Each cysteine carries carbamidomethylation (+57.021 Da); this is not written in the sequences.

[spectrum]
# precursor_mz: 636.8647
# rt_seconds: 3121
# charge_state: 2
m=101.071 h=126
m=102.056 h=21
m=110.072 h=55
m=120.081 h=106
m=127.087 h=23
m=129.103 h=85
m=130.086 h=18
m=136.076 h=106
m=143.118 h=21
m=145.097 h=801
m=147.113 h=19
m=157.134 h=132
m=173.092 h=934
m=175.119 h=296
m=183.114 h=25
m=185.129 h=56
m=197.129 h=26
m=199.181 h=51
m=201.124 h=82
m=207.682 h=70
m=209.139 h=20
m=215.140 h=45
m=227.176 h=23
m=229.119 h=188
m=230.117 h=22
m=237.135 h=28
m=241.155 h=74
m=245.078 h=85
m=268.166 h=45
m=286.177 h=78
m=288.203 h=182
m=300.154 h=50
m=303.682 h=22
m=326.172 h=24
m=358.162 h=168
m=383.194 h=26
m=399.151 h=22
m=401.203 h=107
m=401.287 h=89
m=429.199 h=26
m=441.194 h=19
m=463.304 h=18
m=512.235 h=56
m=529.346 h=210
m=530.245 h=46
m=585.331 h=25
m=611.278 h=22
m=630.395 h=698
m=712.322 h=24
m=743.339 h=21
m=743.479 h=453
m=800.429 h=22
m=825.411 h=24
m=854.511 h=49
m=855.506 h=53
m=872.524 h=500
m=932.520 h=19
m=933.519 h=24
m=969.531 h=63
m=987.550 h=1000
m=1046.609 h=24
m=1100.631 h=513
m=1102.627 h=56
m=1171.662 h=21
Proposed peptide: TALDELTQILR
Est. probability: 99%
Modified residues: none
Chemical formula: C55H97N15O19
Measured neutral mass: 1271.715 Da
Identified fragments:
101.071  Q immonium
102.056  E immonium
145.097  a2
157.134  internal AL-CO
173.092  b2
175.119  y1
185.129  internal AL
197.129  internal LT-H2O
199.181  internal IL-CO
201.124  internal LD-CO
215.140  internal LT
227.176  internal IL
229.119  internal LD
245.078  internal DE
268.166  b3-H2O
286.177  b3
288.203  y2
300.154  internal ALD
358.162  internal LDE
383.194  b4-H2O
401.203  b4
401.287  y3
429.199  internal ALDE
512.235  b5-H2O
529.346  y4
530.245  b5
630.395  y5
743.479  y6
854.511  y7-H2O
872.524  y7
969.531  y8-H2O
987.550  y8
1100.631  y9
1171.662  y10

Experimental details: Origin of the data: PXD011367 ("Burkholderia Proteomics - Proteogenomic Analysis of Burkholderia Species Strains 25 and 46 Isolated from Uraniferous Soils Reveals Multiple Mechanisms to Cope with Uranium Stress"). In terms of species, the sample is from Burkholderia sp. H5.7(2011). Experimental condition: strain: SRS-46; genome: SAMN08567954; material: cells; treatment: untreated (no uranium); dose: 0 µM uranium; time: 1 day; medium: 4 M medium with 0.04% yeast extract. The enzyme used for digestion was trypsin. The measurements were made on Q Exactive.